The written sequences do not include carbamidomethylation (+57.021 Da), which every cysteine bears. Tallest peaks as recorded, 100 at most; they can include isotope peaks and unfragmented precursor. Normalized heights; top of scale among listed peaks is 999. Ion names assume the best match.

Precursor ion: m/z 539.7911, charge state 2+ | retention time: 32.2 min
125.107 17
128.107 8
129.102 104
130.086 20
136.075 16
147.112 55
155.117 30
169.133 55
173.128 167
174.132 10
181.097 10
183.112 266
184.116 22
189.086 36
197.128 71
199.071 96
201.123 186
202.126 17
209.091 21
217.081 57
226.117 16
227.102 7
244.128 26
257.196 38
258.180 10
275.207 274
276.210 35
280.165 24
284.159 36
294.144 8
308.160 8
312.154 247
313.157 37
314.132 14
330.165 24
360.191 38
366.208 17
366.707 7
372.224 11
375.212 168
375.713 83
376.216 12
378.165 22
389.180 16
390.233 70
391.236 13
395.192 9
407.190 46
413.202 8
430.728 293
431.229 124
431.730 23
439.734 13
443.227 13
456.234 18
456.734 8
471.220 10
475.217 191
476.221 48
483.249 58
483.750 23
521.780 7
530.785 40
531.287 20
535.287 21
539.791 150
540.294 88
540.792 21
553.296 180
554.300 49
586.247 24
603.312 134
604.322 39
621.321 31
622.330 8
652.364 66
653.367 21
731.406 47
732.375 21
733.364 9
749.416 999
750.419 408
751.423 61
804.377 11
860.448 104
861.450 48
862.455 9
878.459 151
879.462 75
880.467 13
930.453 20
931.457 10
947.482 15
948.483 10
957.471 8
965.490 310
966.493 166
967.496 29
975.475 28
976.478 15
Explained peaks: 147.112 y1, 275.207 y2, 390.233 y3, 553.296 y4, 652.364 y5, 749.416 y6, 375.212 y6^2, 878.459 y7, 439.734 y7^2, 965.490 y8, 483.249 y8^2, 201.123 b2, 330.165 b3, 804.377 b7, 129.102 y1-H2O, 130.086 y1-NH3, 257.196 y2-H2O, 258.180 y2-NH3, 372.224 y3-H2O, 535.287 y4-H2O, 731.406 y6-H2O, 366.208 y6-H2O^2, 860.448 y7-H2O, 430.728 y7-H2O^2, 947.482 y8-H2O, 183.112 b2-H2O, 312.154 b3-H2O, 173.128 a2, 530.785 precursor-H2O^2, 539.791 precursor^2, 169.133 internal-PV-CO, 189.086 internal-SE-CO, 197.128 internal-PV, 199.071 internal-SE-H2O, 209.091 internal-EP-H2O, 217.081 internal-SE, 227.102 internal-EP, 244.128 internal-DK, 314.132 internal-SEP, 360.191 internal-PVY, 378.165 internal-VYD, 407.190 internal-YDK, 413.202 internal-SEPV, 475.217 internal-PVYD, 603.312 internal-PVYDK, 136.075 imm Y, 174.132 a2+i, 184.116 b2-H2O+i, 202.126 b2+i, 276.210 y2+i, 313.157 b3-H2O+i, 366.707 y6-H2O^2+i, 375.713 y6^2+i, 376.216 y6^2+2i, 391.236 y3+i, 431.229 y7-H2O^2+i, 431.730 y7-H2O^2+2i, 476.221 internal-PVYD+i, 483.750 y8^2+i, 531.287 precursor-H2O^2+i, 540.294 precursor^2+i, 540.792 precursor^2+2i, 554.300 y4+i, 653.367 y5+i, 750.419 y6+i, 751.423 y6+2i, 861.450 y7-H2O+i, 862.455 y7-H2O+2i, 879.462 y7+i, 880.467 y7+2i, 948.483 y8-H2O+i, 966.493 y8+i, 967.496 y8+2i
Interpretation: LSEPVYDKK, firm, 99%
Modifications: none
Chemical formula: C49H79N11O16
Calculated monoisotopic mass: 1077.5706 Da
Intensity explained: 93%
Bonds covered: 8 of 8
Protein: Transcription factor RelB (RELB, Q01201)
Protein positions: 288-296
Taxon: Homo sapiens
Measured neutral mass: 1077.568 Da
Order taken from the database: none

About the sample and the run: Species: Homo sapiens. Dissociation method: HCD.